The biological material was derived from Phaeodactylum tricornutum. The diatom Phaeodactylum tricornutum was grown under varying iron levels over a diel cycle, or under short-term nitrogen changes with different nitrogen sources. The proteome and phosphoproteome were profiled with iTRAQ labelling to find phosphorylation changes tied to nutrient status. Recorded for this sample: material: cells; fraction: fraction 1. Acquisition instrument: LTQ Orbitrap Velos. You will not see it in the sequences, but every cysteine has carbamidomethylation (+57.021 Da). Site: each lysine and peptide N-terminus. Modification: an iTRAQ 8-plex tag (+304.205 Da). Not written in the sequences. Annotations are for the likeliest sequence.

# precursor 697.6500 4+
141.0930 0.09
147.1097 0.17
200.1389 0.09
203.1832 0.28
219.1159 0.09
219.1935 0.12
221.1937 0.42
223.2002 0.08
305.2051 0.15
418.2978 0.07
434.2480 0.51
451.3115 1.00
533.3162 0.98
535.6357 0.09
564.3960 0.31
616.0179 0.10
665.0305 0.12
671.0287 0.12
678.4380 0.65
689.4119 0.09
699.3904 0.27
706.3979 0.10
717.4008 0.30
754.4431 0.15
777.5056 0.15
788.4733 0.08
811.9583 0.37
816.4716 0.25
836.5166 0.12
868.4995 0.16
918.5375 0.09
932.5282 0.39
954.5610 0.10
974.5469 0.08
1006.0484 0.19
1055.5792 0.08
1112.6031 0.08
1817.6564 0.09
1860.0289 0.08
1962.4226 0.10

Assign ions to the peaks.
y1+ at 451.3115, b2+ at 533.3162, y3+ at 678.4380, b1+ at 434.2480, b12++ at 932.5282, b10++ at 811.9583, y2+ at 564.3960, b4+ at 717.4008, b4-H2O+ at 699.3904, b5+ at 816.4716, b13++ at 1006.0484, b11++ at 868.4995, b9++ at 754.4431, whole tag at 305.2051, y4+ at 777.5056, internal GTKD at 706.3979, a4+ at 689.4119, b14++ at 1055.5792, b7+ at 974.5469, b15++ at 1112.6031, a5+ at 788.4733

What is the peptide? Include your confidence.
EVPSVTGTKDLQM(+15.99)VNIK, probability 99%